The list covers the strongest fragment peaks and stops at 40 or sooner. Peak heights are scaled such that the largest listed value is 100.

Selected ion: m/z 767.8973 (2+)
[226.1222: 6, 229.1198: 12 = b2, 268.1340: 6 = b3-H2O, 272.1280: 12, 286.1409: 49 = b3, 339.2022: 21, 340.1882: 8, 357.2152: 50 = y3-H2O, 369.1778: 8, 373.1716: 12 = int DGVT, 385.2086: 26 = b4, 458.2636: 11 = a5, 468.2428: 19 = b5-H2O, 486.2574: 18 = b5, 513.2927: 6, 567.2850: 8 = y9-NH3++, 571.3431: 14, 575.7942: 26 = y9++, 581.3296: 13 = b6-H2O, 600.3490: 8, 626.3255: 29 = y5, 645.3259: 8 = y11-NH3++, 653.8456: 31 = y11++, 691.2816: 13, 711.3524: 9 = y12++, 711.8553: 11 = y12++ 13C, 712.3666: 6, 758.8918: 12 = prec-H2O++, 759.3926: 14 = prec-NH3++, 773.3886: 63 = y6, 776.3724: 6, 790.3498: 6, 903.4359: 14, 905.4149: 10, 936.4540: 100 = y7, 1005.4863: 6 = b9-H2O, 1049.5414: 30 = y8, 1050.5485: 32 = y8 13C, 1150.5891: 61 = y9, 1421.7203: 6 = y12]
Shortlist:
1) LDGVTLYFNHEVK 99%
Mods: none
Molecular formula: C71H107N17O21
Mass error: -1.8 ppm
Matched intensity: 83%
Backbone bonds with an ion: 8 of 12
Neutral mass: 1533.780 Da
Residues the ladder does not order: N9-K13

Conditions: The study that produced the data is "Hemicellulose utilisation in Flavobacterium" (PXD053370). Sampled organism(s): Flavobacterium sp. F52. Sample conditions: strain: DSM2064 (UW101); material: whole cells; medium: minimal A medium with xyloglucan. The proteins underwent trypsin digestion. Tandem mass spectra were obtained on Orbitrap Fusion.